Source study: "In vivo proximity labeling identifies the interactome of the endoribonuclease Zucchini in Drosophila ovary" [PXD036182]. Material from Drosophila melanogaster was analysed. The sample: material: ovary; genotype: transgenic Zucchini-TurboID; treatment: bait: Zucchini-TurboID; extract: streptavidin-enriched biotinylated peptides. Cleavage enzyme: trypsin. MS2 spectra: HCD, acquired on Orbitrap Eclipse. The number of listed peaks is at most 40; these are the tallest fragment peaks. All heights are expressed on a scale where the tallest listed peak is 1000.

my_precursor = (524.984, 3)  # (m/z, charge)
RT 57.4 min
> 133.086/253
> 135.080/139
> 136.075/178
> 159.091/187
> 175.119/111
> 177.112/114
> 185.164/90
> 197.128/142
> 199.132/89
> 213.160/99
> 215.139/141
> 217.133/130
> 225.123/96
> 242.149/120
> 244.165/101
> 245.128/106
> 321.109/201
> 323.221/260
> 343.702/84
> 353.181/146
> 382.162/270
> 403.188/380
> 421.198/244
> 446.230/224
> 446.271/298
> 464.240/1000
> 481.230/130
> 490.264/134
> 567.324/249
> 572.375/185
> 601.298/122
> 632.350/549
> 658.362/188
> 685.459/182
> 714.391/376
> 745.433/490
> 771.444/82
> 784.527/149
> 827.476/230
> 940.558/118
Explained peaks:
ion	m/z
y2+ +PK	244.165
y5+ +SIK	572.375
y6+ +L	685.459
y7+ +V	784.527
b2-H2O+	225.123
b3-H2O+	353.181
a2+	215.139
Ranked matches:
1) ELQFSALVLSIKPK (90%)
Formula: C74H125N17O20
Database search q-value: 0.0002
Protein: LD45906p (temp, Q9W501)
Location: 130-143
Species: Drosophila melanogaster
Neutral mass: 1571.930 Da
Residues whose order the peaks leave open: E1-L7, S10-K12, P13-K14